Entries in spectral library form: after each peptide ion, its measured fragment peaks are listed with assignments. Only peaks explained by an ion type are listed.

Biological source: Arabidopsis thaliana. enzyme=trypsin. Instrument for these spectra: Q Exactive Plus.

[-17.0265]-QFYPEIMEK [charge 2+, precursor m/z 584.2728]
- 84.045 | 4 a1+
- 84.081 | 7 imm. K-NH3
- 86.097 | 27 imm. L/I
- 101.071 | 2 imm. Q
- 102.055 | 4 imm. E
- 104.053 | 3 imm. M
- 120.081 | 11 imm. F
- 129.102 | 10 y1-H2O+
- 130.086 | 4 y1-NH3+
- 136.076 | 100 imm. Y
- 147.113 | 11 y1+
- 199.107 | 5 int. PE-CO
- 227.102 | 14 int. PE
- 231.112 | 6 a2+
- 258.144 | 3 y2-H2O+
- 259.108 | 3 b2+
- 261.092 | 2 int. ME
- 276.155 | 5 y2+
- 340.187 | 9 int. PEI
- 373.690 | 21 y6++
- 407.196 | 10 y3+
- 471.229 | 3 int. PEIM
- 520.281 | 9 y4+
- 600.270 | 2 int. PEIME
- 649.325 | 6 y5+
- 746.376 | 34 y6+
Chance of being right: 99%